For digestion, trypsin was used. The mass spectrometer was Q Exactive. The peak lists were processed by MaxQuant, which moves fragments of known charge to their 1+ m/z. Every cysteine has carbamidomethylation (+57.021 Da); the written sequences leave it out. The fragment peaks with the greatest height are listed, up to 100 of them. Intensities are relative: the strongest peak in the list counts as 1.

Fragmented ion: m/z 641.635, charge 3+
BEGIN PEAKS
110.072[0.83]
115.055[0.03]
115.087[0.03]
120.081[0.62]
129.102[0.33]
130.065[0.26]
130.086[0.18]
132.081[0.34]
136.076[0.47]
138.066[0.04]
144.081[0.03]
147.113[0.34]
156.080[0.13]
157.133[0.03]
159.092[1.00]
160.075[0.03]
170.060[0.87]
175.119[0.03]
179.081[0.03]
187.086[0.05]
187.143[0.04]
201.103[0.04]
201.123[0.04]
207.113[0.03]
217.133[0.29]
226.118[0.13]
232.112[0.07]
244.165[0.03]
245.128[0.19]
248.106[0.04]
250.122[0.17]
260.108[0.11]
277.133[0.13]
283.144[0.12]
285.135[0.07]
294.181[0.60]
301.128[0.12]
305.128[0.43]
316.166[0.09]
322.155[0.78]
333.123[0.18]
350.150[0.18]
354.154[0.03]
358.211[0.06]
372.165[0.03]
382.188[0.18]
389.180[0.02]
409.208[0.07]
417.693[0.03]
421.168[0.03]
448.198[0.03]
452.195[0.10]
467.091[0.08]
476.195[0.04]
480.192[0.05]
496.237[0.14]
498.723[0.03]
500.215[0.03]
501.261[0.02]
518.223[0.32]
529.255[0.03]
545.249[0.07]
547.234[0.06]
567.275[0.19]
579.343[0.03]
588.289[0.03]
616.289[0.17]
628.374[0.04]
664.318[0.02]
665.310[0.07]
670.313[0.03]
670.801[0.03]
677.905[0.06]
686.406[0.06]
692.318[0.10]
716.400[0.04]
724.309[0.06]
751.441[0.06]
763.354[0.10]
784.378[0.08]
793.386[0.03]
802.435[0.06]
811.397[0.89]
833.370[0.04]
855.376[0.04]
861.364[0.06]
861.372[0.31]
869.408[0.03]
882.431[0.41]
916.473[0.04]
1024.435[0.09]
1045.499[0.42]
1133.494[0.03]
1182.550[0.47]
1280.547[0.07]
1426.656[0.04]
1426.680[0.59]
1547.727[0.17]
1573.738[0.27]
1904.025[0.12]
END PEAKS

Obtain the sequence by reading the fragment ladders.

With m/z 641.635 and charge 3+, the precursor has a neutral mass of 1921.883 Da.

y-ion ladder, read starting at the C-terminus, from H2O plus a proton (19.018):
y1 147.113: +128.095 = K
y2 294.181: +147.068 = F
y3 409.208: +115.027 = D
y4 496.237: +87.029 = S
y5 567.275: +71.038 = A
y7 811.397: +244.122 = a mass that would fit F + P, or L/I + M
y8 882.431: +71.034 = A
y9 1045.499: +163.068 = Y
y10 1182.550: +137.051 = H
y12 1426.680: +244.130 = a mass that would fit F + P, or L/I + M
y13 1573.738: +147.058 = F
Step from the final y ion to the whole peptide (MH+): 349.15 = a mass that would fit W + Y

Result: {349.15}F{244.130}HYA{244.122}ASDFK, incomplete where a mass is shown.

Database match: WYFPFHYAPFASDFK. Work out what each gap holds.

349.15: WY, 349.143 by calculation
244.130: PF, 244.121 by calculation
244.122: PF, 244.121 by calculation
Calculated mass 1921.883 Da; observed 1921.883 Da.

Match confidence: 99%
Marked peaks: 110.072 (Imm-H), 120.081 (Imm-F), 129.102 (y1-H2O), 130.086 (y1-NH3), 136.076 (Imm-Y), 147.113 (y1), 159.092 (Imm-W), 217.133 (int FP-CO), 245.128 (int FP), 285.135 (int FH), 294.181 (y2), 301.128 (int HY), 316.166 (int APF), 322.155 (a2), 350.150 (b2), 372.165 (int HYA), 382.188 (int PFH), 409.208 (y3), 421.168 (int FASD), 448.198 (int FHY), 496.237 (y4), 518.223 (int PFASD), 529.255 (int FPFH), 545.249 (int PFHY), 567.275 (y5), 616.289 (int PFHYA), 665.310 (y11++), 793.386 (y7-H2O), 811.397 (y7), 882.431 (y8), 1045.499 (y9), 1182.550 (y10), 1426.680 (y12), 1573.738 (y13)